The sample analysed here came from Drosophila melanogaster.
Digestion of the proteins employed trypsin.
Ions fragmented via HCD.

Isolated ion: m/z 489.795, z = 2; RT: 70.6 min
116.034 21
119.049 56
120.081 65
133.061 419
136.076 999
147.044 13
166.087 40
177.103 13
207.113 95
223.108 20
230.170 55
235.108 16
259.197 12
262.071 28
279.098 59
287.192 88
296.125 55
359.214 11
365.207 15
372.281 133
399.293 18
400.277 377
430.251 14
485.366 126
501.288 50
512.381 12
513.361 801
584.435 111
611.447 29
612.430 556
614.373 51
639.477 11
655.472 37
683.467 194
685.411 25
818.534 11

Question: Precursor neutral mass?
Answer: Neutral mass: 977.575 Da; formula: (m/z − 1.00728) × 2.

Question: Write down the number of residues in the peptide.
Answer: Its length is 7 residues.

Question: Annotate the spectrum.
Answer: {"y1 +N": 133.06, "y2 +Y": 296.13, "b1 +(+229.16)-G": 287.19, "b2 +L": 400.28, "b3 +L": 513.36, "b4 +V": 612.43, "b5 +A": 683.47, "y1-NH3": 116.03, "y2-NH3": 279.10, "a1": 259.20, "a2": 372.28, "a3": 485.37, "a4": 584.44, "a5": 655.47, "AY-CO internal": 207.11, "AY internal": 235.11, "immonium Y": 136.08, "whole tag": 230.17}

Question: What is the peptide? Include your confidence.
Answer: (+229.16)-GLLVAYN (confidence 99%)